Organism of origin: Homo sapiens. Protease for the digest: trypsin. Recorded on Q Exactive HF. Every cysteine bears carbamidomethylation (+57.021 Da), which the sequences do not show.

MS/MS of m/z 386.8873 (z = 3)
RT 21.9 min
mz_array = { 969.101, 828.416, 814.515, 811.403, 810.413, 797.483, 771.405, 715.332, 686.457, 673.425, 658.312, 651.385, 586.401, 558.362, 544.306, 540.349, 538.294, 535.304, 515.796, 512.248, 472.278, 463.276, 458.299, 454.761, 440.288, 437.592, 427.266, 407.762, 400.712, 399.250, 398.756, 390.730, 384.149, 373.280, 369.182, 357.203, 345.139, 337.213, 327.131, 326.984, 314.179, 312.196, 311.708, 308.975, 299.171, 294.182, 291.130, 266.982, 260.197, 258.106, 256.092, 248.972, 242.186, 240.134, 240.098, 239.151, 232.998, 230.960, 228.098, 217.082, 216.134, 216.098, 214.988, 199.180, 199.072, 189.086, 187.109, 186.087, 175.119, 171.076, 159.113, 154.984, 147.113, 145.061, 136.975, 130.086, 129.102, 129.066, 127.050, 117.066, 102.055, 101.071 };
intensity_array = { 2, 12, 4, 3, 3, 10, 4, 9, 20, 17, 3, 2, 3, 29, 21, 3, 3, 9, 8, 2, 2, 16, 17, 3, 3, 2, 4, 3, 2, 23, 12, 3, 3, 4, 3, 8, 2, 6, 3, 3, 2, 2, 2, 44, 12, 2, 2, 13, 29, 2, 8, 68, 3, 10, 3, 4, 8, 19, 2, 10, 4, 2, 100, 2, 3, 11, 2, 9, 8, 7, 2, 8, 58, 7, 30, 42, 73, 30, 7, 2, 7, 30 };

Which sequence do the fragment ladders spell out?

For the precursor at m/z 386.8873 in charge state 3+, the neutral mass is 1157.640 Da.

The y-ion series, read from the C-terminus, with a start of 19.018 (water plus a proton):
y1 147.113: +128.095 = K
y2 260.197: +113.084 = L/I
y3 373.280: +113.083 = L/I
y5 558.362: +185.082 = a gap that could be A + N, or G + Q
y6 686.457: +128.095 = K
y7 814.515: +128.058 = Q
Delta (MH+ - last y): 344.13 = an open gap

The b-ion series, read from the N-terminus, with a start of 1.007 (one proton):
b 129.066: +128.059 = a gap that could be Q, or A + G
b 216.098: +87.032 = S
b 345.139: +129.041 = E
b 658.312: +313.173 = an open gap

Between the cleavages of b 658.312 and y 558.362, by the precursor mass: 57.02 = G
Between the cleavages of b 658.312 and y 373.280, by the precursor mass: 128.06 = Q

So far the sequence reads <128.059>SEQKGQLLK, with masses in place of the unread parts. L stands for leucine or isoleucine, which have the same mass.

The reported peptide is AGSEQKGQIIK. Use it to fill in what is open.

Gap 128.059 -> AG (128.059)
Peptide mass: 1157.640 Da (calculated).

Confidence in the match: 0.99
Matched peaks:
101.071,a(2)
102.055,imm(E)
129.066,b(2)
129.102,y(1)-H2O
130.086,y(1)-NH3
147.113,y(1)
216.098,b(3)
242.186,y(2)-H2O
260.197,y(2)
299.171,int GQI
327.131,b(4)-H2O
345.139,b(4)
373.280,y(3)
399.250,y(7)-NH3^2+
407.762,y(7)^2+
427.266,int KGQI
463.276,y(8)-H2O^2+
472.278,y(8)^2+
515.796,y(9)^2+
535.304,y(10)-H2O^2+
544.306,y(10)^2+
558.362,y(5)
658.312,b(7)
686.457,y(6)
797.483,y(7)-NH3
814.515,y(7)